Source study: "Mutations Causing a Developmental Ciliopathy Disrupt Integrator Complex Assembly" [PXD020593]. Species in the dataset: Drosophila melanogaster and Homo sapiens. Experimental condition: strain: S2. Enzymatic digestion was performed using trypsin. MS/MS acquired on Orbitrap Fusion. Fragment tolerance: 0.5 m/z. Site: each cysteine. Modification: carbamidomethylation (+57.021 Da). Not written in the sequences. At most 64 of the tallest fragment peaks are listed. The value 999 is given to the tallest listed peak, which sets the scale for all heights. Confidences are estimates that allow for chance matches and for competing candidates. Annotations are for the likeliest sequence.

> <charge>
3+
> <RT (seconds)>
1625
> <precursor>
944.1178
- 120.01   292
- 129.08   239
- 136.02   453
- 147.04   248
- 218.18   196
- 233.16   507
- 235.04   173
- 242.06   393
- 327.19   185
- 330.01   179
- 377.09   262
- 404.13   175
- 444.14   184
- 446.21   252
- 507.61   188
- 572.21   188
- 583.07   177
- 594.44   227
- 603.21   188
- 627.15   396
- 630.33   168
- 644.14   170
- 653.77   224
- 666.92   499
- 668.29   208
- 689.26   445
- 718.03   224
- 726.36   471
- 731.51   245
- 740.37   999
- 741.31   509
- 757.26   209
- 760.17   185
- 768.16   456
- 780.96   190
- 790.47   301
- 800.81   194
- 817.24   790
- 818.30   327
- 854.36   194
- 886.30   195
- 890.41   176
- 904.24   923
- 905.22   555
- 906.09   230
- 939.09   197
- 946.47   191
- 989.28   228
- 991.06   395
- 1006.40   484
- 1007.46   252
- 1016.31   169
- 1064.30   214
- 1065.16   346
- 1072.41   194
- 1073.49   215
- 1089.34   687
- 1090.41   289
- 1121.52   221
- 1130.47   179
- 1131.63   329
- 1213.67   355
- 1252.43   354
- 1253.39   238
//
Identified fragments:
  120.01 imm. F
  136.02 imm. Y
  147.04 y(1)
  242.06 b(3)
  377.09 a(4)
  404.13 y(3)
  572.21 b(6)-H2O
  666.92 b(12)^2+
  689.26 y(6)
  740.37 b(13)^2+
  760.17 y(7)
  780.96 b(14)-H2O^2+
  817.24 y(8)
  818.30 y(8) isotope
  886.30 y(9)-H2O
  904.24 y(9)
  905.22 y(9) isotope
  989.28 b(9)-NH3
  991.06 y(18)^2+
  1006.40 b(9)
  1064.30 y(19)^2+
  1072.41 y(11)-NH3
  1089.34 y(11)
  1090.41 y(11) isotope
  1121.52 y(20)^2+
  1213.67 y(22)^2+
  1252.43 y(12)
  1253.39 y(12) isotope
Sequence: SGPYGQLFRPDNFVYGQSGAGNNWAK
P(correct): 99%
Mods: none | Formula: C128H180N36O38 | Calculated monoisotopic mass: 2829.3259 Da | Precursor mass error: +2.0 ppm | Intensity explained: 55% | Bonds covered: 16 of 25 | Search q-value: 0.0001 | Species: Drosophila melanogaster | Neutral mass: 2829.332 Da